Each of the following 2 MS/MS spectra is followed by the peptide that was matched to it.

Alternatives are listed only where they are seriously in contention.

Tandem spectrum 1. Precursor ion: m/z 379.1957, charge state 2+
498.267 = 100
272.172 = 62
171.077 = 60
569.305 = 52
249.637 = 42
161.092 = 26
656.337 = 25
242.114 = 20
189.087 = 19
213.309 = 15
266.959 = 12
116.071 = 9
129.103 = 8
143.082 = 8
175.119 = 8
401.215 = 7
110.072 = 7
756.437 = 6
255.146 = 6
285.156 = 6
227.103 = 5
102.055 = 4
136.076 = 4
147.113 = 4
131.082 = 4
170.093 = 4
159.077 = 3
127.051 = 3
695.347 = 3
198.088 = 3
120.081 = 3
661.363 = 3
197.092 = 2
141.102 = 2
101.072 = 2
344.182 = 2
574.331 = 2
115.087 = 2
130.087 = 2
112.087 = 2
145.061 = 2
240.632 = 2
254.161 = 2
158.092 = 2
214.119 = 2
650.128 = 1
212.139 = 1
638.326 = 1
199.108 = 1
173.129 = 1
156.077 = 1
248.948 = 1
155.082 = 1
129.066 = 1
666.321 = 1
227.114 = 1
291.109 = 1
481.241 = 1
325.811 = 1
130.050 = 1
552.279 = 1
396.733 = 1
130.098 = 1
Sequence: TSAPEPR (high)
Bonds covered: 6 of 6
Annotated peaks: Imm-E = 102.06 | Imm-R-NH3 = 112.09 | internal-SA-CO = 131.08 | y1-NH3 = 158.09 | internal-SA = 159.08 | a2 = 161.09 | b2-H2O = 171.08 | y1 = 175.12 | b2 = 189.09 | internal-PE-CO = 199.11 | internal-PE = 227.10 | y4-H2O++ = 240.63 | b3-H2O = 242.11 | y4++ = 249.64 | y2-H2O = 254.16 | y2-NH3 = 255.15 | y2 = 272.17 | y5++ = 285.16 | y3 = 401.22 | y4-NH3 = 481.24 | y4 = 498.27 | y5-NH3 = 552.28 | y5 = 569.31 | y6-H2O = 638.33 | y6 = 656.34

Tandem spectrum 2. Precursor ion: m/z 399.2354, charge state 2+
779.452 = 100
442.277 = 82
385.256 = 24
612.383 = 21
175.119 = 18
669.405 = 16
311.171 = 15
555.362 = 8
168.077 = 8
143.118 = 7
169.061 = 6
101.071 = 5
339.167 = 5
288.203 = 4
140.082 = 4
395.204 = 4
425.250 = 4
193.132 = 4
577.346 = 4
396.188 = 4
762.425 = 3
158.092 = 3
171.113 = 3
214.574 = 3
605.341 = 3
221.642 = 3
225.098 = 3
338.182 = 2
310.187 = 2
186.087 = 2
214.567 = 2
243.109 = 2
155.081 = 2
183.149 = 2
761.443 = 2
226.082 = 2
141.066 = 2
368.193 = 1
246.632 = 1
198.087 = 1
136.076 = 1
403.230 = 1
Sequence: QGGLGPIR (very high)
Bonds covered: 7 of 7
Annotated peaks: a1 = 101.07 | internal-GL-CO = 143.12 | internal-GP = 155.08 | a2 = 158.09 | b2-H2O = 168.08 | b2-NH3 = 169.06 | internal-GL = 171.11 | y1 = 175.12 | b2 = 186.09 | y4++ = 221.64 | b3-H2O = 225.10 | b3-NH3 = 226.08 | b3 = 243.11 | y2 = 288.20 | b4-H2O = 338.18 | b4-NH3 = 339.17 | y3 = 385.26 | b5-H2O = 395.20 | b5-NH3 = 396.19 | y4-NH3 = 425.25 | y4 = 442.28 | y5 = 555.36 | b7-H2O = 605.34 | y6 = 612.38 | y7 = 669.41

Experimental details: The sample under study is from Homo sapiens. Experimental condition: strain: HEK293; material: cell lysate pull-down (bound fraction); extract: nanotrap immunoprecipitation. Enzyme used for proteolysis: trypsin. Recorded on Q Exactive HF. Fragment m/z values are singly charged equivalents where a charge could be assigned, and as recorded otherwise.